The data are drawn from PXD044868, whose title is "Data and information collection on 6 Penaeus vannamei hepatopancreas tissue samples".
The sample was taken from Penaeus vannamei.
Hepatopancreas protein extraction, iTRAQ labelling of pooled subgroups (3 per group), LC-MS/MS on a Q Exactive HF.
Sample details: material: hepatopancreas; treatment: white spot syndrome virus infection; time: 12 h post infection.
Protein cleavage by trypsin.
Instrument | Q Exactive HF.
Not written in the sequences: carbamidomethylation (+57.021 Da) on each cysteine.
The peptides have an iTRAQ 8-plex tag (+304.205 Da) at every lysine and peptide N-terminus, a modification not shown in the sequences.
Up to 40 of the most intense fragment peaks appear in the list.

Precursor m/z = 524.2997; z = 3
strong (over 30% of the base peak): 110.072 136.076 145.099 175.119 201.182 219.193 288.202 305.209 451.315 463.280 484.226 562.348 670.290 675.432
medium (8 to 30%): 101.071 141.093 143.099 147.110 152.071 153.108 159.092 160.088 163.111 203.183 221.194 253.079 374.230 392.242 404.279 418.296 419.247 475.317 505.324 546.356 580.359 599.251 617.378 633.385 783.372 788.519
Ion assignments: 562.35: b3+ | 484.23: y4+ | 675.43: b4+ | 175.12: y1+ | 110.07: immonium H | 670.29: y6+ | 463.28: b2+ | 599.25: y5+ | 783.37: y7+ | 788.52: b5+
Sequences that fit:
- GTVIIIAN(+0.98)HGDR	secure
PTMs: deamidation on N8 | Elemental formula: C61[13C]7H115N20[15N]O21 | Calculated mass: 1569.8782 Da | Mass error: -0.6 ppm | Backbone bonds with an ion: 8 of 11 | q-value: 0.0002 | Observed mass: 1569.877 Da